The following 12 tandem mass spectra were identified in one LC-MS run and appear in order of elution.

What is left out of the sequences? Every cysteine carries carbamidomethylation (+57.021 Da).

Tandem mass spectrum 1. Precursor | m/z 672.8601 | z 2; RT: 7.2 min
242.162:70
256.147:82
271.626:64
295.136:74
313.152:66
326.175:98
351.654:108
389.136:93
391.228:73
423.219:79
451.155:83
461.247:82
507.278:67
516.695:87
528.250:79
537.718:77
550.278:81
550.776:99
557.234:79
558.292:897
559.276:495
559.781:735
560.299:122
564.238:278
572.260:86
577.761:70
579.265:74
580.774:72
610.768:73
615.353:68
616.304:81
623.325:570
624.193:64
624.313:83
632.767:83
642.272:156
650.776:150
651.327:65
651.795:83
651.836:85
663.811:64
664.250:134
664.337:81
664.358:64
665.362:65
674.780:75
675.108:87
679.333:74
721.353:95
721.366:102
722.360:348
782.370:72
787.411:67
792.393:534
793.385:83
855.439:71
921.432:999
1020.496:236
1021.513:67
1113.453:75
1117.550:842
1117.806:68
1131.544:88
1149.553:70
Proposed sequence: VKPVEAYPGTQR
Confidence in the match: 99%
Modifications: none; Formula: C60H97N17O18; Explained intensity: 48%; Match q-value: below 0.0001; Stretches of unproven order: G9-R12
Peak assignments: y4 = 461.25 | y5 = 558.29 | y6 = 721.37 | y7 = 792.39 | y8 = 921.43 | y9 = 1020.50 | y10 = 1117.55 | y10++ = 559.28 | y11++ = 623.33 | y10-H2O++ = 550.28 | parent-NH3++ = 664.34 | y10-H2O++ M+1 = 550.78

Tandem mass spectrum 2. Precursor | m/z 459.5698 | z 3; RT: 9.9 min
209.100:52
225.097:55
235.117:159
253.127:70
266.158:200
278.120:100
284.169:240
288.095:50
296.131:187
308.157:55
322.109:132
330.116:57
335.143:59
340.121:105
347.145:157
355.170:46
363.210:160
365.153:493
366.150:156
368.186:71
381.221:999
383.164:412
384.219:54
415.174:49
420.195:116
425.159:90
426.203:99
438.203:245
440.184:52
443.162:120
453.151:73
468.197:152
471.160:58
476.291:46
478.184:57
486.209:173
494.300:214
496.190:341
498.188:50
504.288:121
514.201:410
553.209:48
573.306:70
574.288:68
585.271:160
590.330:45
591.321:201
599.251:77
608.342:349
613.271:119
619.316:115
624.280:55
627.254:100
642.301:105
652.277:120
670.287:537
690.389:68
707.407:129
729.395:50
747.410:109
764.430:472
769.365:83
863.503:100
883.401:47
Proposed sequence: AHSSMVGVNLPHK
Confidence in the match: 98%
Modifications: none; Formula: C59H97N19O17S; Explained intensity: 71%; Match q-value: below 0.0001; Stretches of unproven order: A1-H2, H12-K13
Peak assignments: y2 = 284.17 | y3 = 381.22 | y4 = 494.30 | y5 = 608.34 | y6 = 707.41 | y7 = 764.43 | y8 = 863.50 | b2 = 209.10 | b3 = 296.13 | b4 = 383.16 | b5 = 514.20 | b6 = 613.27 | b7 = 670.29 | b8 = 769.37 | b9 = 883.40 | y2-H2O = 266.16 | y3-H2O = 363.21 | y4-H2O = 476.29 | y5-NH3 = 591.32 | y6-NH3 = 690.39 | y7-NH3 = 747.41 | b3-H2O = 278.12 | b4-H2O = 365.15 | b5-H2O = 496.19 | b7-H2O = 652.28 | a4 = 355.17 | a5 = 486.21 | a6 = 585.27 | internal HS = 225.10 | internal PH = 235.12 | internal GVNL = 384.22 | internal HSSM = 443.16

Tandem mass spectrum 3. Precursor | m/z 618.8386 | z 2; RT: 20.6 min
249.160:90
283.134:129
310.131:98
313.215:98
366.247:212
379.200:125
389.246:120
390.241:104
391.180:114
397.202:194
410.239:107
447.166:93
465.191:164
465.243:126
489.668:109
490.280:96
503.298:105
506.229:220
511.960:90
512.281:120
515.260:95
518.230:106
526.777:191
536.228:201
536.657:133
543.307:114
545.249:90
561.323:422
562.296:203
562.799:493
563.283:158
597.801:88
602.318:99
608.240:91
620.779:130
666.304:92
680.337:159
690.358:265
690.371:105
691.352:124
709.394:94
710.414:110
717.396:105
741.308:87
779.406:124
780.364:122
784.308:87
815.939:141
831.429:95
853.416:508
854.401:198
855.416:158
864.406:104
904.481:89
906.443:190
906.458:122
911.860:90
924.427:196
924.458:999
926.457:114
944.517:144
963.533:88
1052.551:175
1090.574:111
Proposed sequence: LAKAYEATLEK
Confidence in the match: 99%
Modifications: none; Formula: C56H93N13O18; Explained intensity: 38%; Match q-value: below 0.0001; Stretches of unproven order: L9-E10
Peak assignments: y3 = 389.25 | y4 = 490.28 | y5 = 561.32 | y6 = 690.37 | y7 = 853.42 | y8 = 924.46 | y9 = 1052.55 | y9++ = 526.78 | y10++ = 562.30 | b3 = 313.22 | b10 = 1090.57 | y5-H2O = 543.31 | y8-H2O = 906.46 | b4-H2O = 366.25 | b8-NH3 = 831.43 | b9-NH3 = 944.52 | internal YEAT = 465.19

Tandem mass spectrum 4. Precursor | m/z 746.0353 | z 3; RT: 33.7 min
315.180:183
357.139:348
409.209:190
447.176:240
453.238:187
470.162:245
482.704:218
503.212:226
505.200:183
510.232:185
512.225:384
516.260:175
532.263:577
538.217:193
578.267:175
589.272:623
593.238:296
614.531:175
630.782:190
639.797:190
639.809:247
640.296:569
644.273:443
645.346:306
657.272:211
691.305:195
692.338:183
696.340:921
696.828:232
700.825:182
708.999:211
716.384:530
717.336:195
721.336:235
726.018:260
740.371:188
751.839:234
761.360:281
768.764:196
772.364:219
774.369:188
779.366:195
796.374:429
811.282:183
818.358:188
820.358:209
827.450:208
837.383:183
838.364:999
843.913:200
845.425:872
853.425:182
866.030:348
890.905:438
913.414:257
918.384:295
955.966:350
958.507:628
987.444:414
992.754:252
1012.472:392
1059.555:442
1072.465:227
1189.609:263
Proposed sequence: IVDKPGDHDAETLEAIAENAK
Confidence in the match: 90%
Modifications: none; Formula: C95H154N26O36; Explained intensity: 36%; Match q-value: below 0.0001; Stretches of unproven order: I1-V2, D3-K4, P5-E11, A17-K21
Peak assignments: y5 = 532.26 | y6 = 645.35 | y7 = 716.38 | y8 = 845.43 | y9 = 958.51 | y10 = 1059.56 | y17++ = 890.91 | y19++ = 1012.47 | b11++ = 589.27 | b12++ = 639.80 | b13++ = 696.34 | b15++ = 796.37 | b12-H2O++ = 630.78 | b14-H2O++ = 751.84 | b16-H2O++ = 843.91

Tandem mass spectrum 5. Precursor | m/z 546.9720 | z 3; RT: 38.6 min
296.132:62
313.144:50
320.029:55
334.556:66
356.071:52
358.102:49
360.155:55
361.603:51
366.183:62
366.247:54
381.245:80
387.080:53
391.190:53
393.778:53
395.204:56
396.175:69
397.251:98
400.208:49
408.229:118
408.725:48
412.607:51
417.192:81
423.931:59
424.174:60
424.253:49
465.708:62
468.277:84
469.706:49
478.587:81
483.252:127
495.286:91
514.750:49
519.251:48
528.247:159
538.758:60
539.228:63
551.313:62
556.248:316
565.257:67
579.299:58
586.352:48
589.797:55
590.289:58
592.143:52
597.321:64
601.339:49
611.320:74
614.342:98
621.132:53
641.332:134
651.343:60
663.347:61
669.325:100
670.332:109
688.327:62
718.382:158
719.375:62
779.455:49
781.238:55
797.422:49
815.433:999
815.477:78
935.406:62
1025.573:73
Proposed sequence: IALTNTPIPGTYHLK
Confidence in the match: 90%
Modifications: none; Formula: C76H123N19O21; Explained intensity: 40%; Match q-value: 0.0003; Stretches of unproven order: I1-T6, P7-I8, G10-Y12, H13-K15
Peak assignments: y3 = 397.25 | y6 = 718.38 | y7 = 815.43 | y7++ = 408.23 | y9 = 1025.57 | b6 = 614.34 | y7-H2O = 797.42 | y13-NH3++ = 719.38 | b4-H2O = 381.25 | b5-H2O = 495.29 | b6-NH3 = 597.32 | a6 = 586.35 | internal PGTYH = 556.25

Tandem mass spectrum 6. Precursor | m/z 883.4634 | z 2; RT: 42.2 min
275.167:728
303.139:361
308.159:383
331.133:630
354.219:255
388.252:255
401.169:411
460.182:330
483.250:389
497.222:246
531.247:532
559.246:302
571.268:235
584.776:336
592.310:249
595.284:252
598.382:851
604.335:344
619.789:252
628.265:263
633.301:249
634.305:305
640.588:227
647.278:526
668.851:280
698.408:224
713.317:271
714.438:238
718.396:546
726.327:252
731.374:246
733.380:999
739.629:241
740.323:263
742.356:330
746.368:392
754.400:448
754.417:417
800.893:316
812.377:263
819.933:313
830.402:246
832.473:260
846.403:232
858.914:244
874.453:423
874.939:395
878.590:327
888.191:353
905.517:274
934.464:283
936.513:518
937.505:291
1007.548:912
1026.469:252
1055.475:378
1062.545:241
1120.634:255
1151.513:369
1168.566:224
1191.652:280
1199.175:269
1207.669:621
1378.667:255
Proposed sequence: GAMAVESLASHNPLIQK
Confidence in the match: 99%
Modifications: none; Formula: C76H128N22O24S; Explained intensity: 42%; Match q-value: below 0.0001; Stretches of unproven order: G1-A4, S10-N12, Q16-K17
Peak assignments: y2 = 275.17 | y3 = 388.25 | y5 = 598.38 | y8 = 936.51 | y9 = 1007.55 | y10 = 1120.63 | y11 = 1207.67 | y11++ = 604.34 | y12++ = 668.85 | y13++ = 718.40 | b4 = 331.13 | b6 = 559.25 | b9 = 830.40 | b12++ = 584.78 | b13++ = 633.30 | b14 = 1378.67 | b15++ = 746.37 | y7-NH3 = 832.47 | b7-H2O = 628.27 | b9-H2O = 812.38 | b12-NH3 = 1151.51 | parent-H2O++ = 874.45 | parent-NH3++ = 874.94

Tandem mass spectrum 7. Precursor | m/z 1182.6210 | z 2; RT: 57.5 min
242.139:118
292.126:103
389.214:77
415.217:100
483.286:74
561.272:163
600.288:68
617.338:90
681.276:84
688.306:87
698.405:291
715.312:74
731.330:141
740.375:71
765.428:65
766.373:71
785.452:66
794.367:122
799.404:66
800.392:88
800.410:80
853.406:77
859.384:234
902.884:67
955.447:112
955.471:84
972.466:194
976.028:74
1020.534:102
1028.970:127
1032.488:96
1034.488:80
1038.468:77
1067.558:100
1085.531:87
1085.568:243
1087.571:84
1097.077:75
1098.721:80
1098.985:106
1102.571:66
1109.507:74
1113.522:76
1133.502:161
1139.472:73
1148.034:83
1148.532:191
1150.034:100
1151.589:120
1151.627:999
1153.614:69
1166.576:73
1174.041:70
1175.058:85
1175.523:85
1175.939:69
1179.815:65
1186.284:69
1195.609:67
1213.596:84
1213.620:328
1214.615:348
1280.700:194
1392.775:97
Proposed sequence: ATIEGQMQLLQPPATSPVLQGGK
Confidence in the match: 90%
Modifications: none; Formula: C103H174N28O33S; Explained intensity: 46%; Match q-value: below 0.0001; Stretches of unproven order: A1-E4, G5-Q6, P12-T15, P17-L19, Q20-K23
Peak assignments: y4 = 389.21 | y7 = 698.41 | y8 = 785.45 | y12 = 1151.63 | y14 = 1392.78 | b4 = 415.22 | b6 = 600.29 | b7 = 731.33 | b8 = 859.38 | b9 = 972.47 | b10 = 1085.57 | b11 = 1213.62 | y21-H2O++ = 1087.57 | b9-NH3 = 955.45 | b10-H2O = 1067.56 | b11-H2O = 1195.61 | internal QLLQ = 483.29 | b11 M+1 = 1214.62

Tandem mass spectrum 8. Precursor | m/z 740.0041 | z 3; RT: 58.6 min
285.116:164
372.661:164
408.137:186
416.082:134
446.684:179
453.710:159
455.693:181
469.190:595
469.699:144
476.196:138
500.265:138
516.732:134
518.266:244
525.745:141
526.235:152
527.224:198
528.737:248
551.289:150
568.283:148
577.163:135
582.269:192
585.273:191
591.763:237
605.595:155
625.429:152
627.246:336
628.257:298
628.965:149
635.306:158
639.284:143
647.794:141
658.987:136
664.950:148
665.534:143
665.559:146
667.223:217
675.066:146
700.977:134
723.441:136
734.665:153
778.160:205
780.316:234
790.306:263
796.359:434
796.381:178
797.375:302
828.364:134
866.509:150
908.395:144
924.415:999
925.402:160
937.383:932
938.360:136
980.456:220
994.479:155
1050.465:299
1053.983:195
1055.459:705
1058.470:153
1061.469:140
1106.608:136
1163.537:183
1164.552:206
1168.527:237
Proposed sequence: CVTEHYFLLMQYDELEK
Confidence in the match: 90%
Modifications: only the fixed ones; Formula: C100H148N22O31S2; Explained intensity: 43%; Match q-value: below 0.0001; Stretches of unproven order: C1-H5, Y12-D13, E14-K17
Peak assignments: y4 = 518.27 | y6 = 796.38 | y7 = 924.42 | y8 = 1055.46 | y9 = 1168.53 | b5 = 627.25 | b6 = 790.31 | b7 = 937.38 | b7++ = 469.19 | b8 = 1050.47 | b8++ = 525.75 | b9 = 1163.54 | b9++ = 582.27 | b10++ = 647.79 | y4-H2O = 500.27 | y7-H2O++ = 453.71 | b8-H2O++ = 516.73 | internal YDE = 408.14

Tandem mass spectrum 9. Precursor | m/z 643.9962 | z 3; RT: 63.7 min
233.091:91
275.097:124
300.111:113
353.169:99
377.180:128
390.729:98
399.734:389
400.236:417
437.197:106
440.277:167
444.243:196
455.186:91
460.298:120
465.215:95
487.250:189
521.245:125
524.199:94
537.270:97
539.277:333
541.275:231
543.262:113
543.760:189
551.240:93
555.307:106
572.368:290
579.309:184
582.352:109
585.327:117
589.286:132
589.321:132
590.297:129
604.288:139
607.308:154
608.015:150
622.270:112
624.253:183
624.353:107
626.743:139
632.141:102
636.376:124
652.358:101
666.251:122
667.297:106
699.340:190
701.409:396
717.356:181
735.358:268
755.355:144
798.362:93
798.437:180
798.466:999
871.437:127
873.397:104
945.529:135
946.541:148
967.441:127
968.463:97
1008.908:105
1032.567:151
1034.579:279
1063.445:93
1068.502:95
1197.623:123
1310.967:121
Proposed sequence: TLATGYQYSFPELGAALK
Confidence in the match: 90%
Modifications: none; Formula: C90H136N20O27; Explained intensity: 42%; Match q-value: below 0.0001; Stretches of unproven order: T1-G5, L13-K18
Peak assignments: y6 = 572.37 | y7 = 701.41 | y8 = 798.47 | y8++ = 399.73 | y9 = 945.53 | y10 = 1032.57 | b5 = 444.24 | b6 = 607.31 | b7 = 735.36 | y8-H2O++ = 390.73 | y11-H2O++ = 589.32 | b6-H2O = 589.29 | b7-H2O = 717.36 | b9-H2O = 967.44 | a6 = 579.31 | internal YQY = 455.19 | internal FPEL = 487.25 | internal PELGAA = 539.28

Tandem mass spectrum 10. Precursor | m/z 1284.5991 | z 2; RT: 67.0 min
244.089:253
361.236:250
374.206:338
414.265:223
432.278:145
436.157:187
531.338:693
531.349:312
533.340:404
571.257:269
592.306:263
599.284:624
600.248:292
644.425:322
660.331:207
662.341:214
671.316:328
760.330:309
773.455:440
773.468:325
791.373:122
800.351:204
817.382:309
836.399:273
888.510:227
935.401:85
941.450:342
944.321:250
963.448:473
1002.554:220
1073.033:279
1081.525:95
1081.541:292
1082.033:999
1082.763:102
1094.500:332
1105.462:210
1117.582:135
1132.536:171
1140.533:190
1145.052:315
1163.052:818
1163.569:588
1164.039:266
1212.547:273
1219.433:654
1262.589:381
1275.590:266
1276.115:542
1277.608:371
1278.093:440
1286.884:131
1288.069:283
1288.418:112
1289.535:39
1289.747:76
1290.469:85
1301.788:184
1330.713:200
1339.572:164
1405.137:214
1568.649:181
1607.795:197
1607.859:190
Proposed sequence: ENYPLAFQCDTLDNNEIVATIK
Confidence in the match: 90%
Modifications: only the fixed ones; Formula: C112H174N28O39S; Explained intensity: 36%; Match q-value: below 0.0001; Stretches of unproven order: E1-N2, P4-Q8, C9-D10, L12-N15, T20-K22
Peak assignments: y3 = 361.24 | y4 = 432.28 | y5 = 531.35 | y6 = 644.43 | y7 = 773.47 | y12 = 1330.71 | y19++ = 1081.54 | y20++ = 1163.05 | b2 = 244.09 | b8 = 963.45 | b11 = 1339.57 | y4-H2O = 414.27 | y19-NH3++ = 1073.03 | b5-H2O = 599.28 | b6-NH3 = 671.32 | b7-H2O = 817.38 | b9-H2O = 1105.46 | parent-H2O++ = 1275.59 | parent-NH3++ = 1276.12 | internal YPL = 374.21

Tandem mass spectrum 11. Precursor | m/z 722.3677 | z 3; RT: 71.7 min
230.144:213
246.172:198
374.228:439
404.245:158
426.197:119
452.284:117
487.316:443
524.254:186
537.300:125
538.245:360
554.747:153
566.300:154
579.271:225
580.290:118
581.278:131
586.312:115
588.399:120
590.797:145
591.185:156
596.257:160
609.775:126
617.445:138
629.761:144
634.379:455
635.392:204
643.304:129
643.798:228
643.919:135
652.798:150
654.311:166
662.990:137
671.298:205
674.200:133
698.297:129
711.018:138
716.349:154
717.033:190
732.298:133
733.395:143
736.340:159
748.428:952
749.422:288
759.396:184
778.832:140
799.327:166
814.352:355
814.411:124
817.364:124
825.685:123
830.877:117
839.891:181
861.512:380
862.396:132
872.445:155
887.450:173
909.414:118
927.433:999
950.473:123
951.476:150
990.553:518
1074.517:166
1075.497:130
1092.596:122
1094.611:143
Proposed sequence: TKEPEDNLFTELNFLQVK
Confidence in the match: 90%
Modifications: none; Formula: C98H153N23O32; Explained intensity: 40%; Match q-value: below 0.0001; Stretches of unproven order: T1-D6, F9-T10, L15-K18
Peak assignments: y4 = 487.32 | y5 = 634.38 | y6 = 748.43 | y7 = 861.51 | y8 = 990.55 | y12++ = 733.40 | b7 = 814.35 | b8 = 927.43 | b11++ = 652.80 | b14++ = 839.89 | y9-H2O++ = 537.30 | b8-H2O = 909.41 | b10-H2O++ = 579.27 | b11-H2O++ = 643.80

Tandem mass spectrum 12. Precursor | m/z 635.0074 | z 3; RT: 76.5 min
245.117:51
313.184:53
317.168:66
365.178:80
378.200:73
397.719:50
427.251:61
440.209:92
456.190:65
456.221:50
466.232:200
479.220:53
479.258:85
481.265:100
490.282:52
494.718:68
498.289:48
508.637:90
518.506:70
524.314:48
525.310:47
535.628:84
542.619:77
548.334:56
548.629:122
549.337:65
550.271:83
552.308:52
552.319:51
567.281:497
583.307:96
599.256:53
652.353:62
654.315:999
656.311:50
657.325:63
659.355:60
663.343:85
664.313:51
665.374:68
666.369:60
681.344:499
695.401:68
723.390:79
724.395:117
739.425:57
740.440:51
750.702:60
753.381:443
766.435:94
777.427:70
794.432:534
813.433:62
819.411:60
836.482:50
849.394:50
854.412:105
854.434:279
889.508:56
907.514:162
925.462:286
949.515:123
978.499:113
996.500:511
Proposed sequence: LAGPAAAELLAATVSTGFSR
Confidence in the match: 99%
Modifications: none; Formula: C84H139N23O27; Explained intensity: 61%; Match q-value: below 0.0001; Stretches of unproven order: L1-A7, G17-R20
Peak assignments: y4 = 466.23 | y5 = 567.28 | y6 = 654.32 | y7 = 753.38 | y8 = 854.43 | y9 = 925.46 | y10 = 996.50 | b7 = 552.31 | b8 = 681.34 | b9 = 794.43 | b10 = 907.51 | y10-H2O = 978.50 | b8-H2O = 663.34 | b10-H2O = 889.51 | a7 = 524.31 | a9 = 766.44 | internal AELL = 427.25 | internal PAAAE = 440.21

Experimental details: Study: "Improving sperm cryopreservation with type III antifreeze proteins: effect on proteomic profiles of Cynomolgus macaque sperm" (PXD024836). Recorded for this sample: organism: Macaca fascicularis; material: sperm. Protein digestion was performed with trypsin. Instrument | timsTOF Pro.